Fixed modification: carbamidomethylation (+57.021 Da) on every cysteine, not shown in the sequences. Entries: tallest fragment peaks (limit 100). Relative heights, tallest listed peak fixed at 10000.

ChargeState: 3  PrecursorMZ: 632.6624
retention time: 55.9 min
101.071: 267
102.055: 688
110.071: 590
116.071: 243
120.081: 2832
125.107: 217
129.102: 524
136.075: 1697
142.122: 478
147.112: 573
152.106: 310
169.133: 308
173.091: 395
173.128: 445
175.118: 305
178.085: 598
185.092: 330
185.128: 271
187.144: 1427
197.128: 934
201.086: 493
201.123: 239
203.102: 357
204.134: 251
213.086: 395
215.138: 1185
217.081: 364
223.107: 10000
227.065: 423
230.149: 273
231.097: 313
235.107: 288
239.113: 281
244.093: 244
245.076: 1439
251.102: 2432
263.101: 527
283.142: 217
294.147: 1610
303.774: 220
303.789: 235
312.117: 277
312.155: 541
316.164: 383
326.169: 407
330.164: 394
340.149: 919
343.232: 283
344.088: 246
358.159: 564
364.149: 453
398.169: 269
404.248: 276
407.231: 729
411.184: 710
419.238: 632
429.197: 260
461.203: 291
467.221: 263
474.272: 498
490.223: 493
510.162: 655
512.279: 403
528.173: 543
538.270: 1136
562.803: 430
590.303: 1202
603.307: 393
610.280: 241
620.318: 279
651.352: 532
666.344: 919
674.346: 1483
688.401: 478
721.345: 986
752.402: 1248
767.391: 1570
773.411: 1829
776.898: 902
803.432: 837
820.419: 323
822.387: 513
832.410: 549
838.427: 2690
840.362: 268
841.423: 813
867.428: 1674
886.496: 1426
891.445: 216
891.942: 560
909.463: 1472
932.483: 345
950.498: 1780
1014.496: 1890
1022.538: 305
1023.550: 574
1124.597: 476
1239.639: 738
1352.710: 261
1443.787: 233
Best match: LTEAEIDTHLVAIAERD
Certainty: 99%
Runners-up: nothing close
PTMs: none; Elemental formula: C81H134N22O30; Precursor error: +0.9 ppm; Backbone bonds with an ion: 12 of 16; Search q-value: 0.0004; Precursor neutral mass: 1894.965 Da; Order not fixed by the main ion series: A4-E5, A14-D17
Matched peaks:
mz,ion
490.223,y4
603.307,y5
674.346,y6
773.411,y7
886.496,y8
1023.550,y9
512.279,y9++
1124.597,y10
562.803,y10++
620.318,y11++
1352.710,y12
776.898,y14++
841.423,y15++
891.942,y16++
215.138,b2
832.410,y15-H2O++
197.128,b2-H2O
326.169,b3-H2O
187.144,a2
312.155,internal IDT-H2O
330.164,internal IDT
340.149,internal EID-H2O
358.159,internal EID
429.197,internal AEID
467.221,internal IDTH
102.055,E immonium
110.071,H immonium
Another precursor seems to contribute: SYFDTIMIM[+15.9949]K (2+, m/z 632.80): y1 147.112, b2 251.102, y2 294.147, b3 398.169, y3 407.231, y4 538.270, y5 651.352, y6 752.402, y7 867.428, y8 1014.496

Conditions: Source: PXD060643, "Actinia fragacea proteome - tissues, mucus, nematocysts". The analysed material came from Actinia fragacea. Sample details: extract: SDT buffer protein extract, trypsin digest. Proteins were digested with trypsin. The mass spectrometer used was Q Exactive HF, with HCD as the fragmentation method.